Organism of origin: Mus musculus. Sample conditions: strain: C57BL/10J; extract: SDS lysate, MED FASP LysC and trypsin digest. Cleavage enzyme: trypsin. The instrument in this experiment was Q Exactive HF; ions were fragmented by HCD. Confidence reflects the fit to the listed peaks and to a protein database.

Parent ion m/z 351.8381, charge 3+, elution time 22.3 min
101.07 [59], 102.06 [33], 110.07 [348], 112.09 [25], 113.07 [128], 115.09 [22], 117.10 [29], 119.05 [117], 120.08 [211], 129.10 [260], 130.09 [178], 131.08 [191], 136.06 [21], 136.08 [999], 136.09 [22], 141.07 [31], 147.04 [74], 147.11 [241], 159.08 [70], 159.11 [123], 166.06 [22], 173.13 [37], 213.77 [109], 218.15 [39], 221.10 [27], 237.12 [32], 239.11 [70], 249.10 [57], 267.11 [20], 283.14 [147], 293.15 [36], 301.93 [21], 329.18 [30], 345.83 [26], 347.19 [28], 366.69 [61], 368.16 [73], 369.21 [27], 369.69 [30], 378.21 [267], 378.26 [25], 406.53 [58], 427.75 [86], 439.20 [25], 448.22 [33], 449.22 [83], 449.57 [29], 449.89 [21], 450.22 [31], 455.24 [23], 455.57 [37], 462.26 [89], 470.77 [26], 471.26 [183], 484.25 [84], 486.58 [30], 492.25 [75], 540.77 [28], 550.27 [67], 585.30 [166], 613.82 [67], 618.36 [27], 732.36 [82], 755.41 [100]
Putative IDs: {"GTYFTHEAK": "99%"}
Modified residues: none; Monoisotopic mass: 1052.4927 Da; Precursor error: -0.2 ppm; Bonds covered: 7 of 8; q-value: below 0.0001; Protein match: Cell adhesion molecule 1 (Cadm1, Q8R5M8); Location: 418-426; Species: Mus musculus; Order taken from the database: G1-T2
Peak identities: {"102.06": "imm. E", "110.07": "imm. H", "120.08": "imm. F", "129.10": "y1-H2O", "130.09": "y1-NH3", "131.08": "a2", "136.08": "imm. Y", "141.07": "b2-H2O", "147.11": "y1", "159.08": "b2", "218.15": "y2", "221.10": "int(TH-H2O)", "239.11": "int(TH)", "249.10": "int(HE-H2O)", "267.11": "int(HE)", "293.15": "y5 2+", "329.18": "y3-H2O", "345.83": "prec-H2O 3+", "347.19": "y3", "366.69": "y6 2+", "368.16": "int(THE)", "439.20": "int(THEA)", "448.22": "y7 2+", "484.25": "y4", "585.30": "y5", "732.36": "y6"}